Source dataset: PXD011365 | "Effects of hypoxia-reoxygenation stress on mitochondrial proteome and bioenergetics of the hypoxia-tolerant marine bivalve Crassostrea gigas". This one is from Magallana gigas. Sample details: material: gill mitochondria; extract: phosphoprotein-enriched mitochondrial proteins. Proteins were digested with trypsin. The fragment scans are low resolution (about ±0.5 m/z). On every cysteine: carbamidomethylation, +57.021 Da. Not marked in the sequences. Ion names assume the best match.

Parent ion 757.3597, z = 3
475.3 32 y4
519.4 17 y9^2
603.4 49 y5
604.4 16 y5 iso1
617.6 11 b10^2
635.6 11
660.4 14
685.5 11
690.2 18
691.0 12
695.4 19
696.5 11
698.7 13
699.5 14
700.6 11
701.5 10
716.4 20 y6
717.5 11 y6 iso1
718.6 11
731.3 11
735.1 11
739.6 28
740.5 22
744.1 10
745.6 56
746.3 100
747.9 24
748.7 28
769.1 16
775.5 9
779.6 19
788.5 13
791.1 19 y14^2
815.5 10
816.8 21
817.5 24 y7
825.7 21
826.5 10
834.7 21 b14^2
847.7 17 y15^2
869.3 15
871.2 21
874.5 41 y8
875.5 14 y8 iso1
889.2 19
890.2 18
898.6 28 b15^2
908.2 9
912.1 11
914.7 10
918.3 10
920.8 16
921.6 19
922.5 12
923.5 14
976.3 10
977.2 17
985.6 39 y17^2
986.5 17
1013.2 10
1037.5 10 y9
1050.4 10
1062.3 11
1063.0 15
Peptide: WNEFLDKGNEYGTIQGGWR (99%)
Theoretical neutral mass: 2269.0552 Da
Precursor mass error: +0.9 ppm